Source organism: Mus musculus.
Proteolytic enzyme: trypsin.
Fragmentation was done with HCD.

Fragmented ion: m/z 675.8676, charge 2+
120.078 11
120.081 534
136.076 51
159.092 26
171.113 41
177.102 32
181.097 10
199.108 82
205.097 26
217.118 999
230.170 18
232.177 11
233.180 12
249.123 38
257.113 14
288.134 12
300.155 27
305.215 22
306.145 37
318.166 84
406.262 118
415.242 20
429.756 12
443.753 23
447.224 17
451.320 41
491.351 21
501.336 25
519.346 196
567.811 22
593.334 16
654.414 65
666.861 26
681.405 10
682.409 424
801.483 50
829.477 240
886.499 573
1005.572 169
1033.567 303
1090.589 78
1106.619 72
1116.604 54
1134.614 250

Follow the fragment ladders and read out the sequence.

With a charge of 2+, the precursor at m/z 675.8676 amounts to 1349.721 Da as a neutral molecule.

Stepping through the b ions from the N-terminus, beginning from a proton (1.007):
b1 406.262: +405.255 = T with the terminal +304.21
b2 519.346: +113.084 = L/I
b3 682.409: +163.063 = Y
b4 829.477: +147.068 = F
b5 886.499: +57.022 = G
b6 1033.567: +147.068 = F
b7 1134.614: +101.047 = T
Last b ion to MH+ minus water: 198.10 = a gap that may be P + T (this step gives no order)

That gives (tmtpro)-TLYFGFT[198.10]; these steps do not settle the rest. L = Leu or Ile.

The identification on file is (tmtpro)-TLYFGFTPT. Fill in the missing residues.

The gap of 198.10 is PT, calculated 198.100.
Its calculated mass is 1349.719 Da, and the precursor gives 1349.721.

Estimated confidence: very strong, 99%
Annotated peaks: 217.118 [y2], 886.499 [b5], 120.081 [imm F], 682.409 [b3], 1033.567 [b6], 1134.614 [b7], 829.477 [b4], 519.346 [b2], 1005.572 [a6], 406.262 [b1], 318.166 [y3], 199.108 [y2-H2O], 1106.619 [a7], 654.414 [a3], 1116.604 [b7-H2O], 136.076 [imm Y], 801.483 [a4], 249.123 [int. FT], 306.145 [int. GFT], 177.102 [int. FG-CO], 300.155 [y3-H2O], 666.861 [precursor-H2O++], 205.097 [int. FG], 501.336 [b2-H2O], 305.215 [tag ion], 491.351 [a2], 447.224 [y4-H2O], 288.134 [int. GFT-H2O]